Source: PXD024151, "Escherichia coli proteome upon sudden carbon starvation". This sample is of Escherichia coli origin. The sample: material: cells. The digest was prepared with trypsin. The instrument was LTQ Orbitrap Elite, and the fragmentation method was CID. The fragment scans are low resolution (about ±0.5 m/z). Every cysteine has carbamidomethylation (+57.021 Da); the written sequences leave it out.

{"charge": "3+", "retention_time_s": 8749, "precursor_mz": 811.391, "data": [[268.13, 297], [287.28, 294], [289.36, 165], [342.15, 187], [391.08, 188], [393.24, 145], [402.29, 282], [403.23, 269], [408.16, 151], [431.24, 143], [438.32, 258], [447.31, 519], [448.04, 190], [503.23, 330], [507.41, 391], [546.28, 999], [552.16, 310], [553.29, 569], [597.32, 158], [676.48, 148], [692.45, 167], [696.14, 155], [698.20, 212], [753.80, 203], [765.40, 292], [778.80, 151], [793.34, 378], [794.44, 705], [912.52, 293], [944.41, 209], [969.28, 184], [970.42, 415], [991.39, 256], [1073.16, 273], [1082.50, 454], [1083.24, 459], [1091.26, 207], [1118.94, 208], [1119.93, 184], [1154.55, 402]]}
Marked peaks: y3 +LNR = 402.29, y4 +T = 503.23, y6 +MM = 765.40, y7 +M(ox) = 912.52, y9 +IG = 1082.50, y16+++ = 597.32, y17++ +P = 944.41, y19++ +YD = 1083.24, y20++ +A = 1118.94, b3 +VPA = 268.13, b4 +Y = 431.24, b5 +D = 546.28, b10++ = 507.41
Plausible peptides:
* VPAYDPEAVAEHAIGM(ox)MMTLNR | 85%
* VPAYDPEAVAEHAIGMM(ox)MTLNR | 10%
The peaks do not settle the modification site.
Modifications: oxidation on M16
Theoretical neutral mass: 2431.1334 Da
Matched intensity: 38%
Backbone bonds with an ion: 11 of 21
Protein match: D-lactate dehydrogenase (ldhA, P52643)
Location: 97-118
Precursor neutral mass: 2431.151 Da
Order taken from the database: V1-P2, E7-A10, E11-A13, I14-G15, L20-R22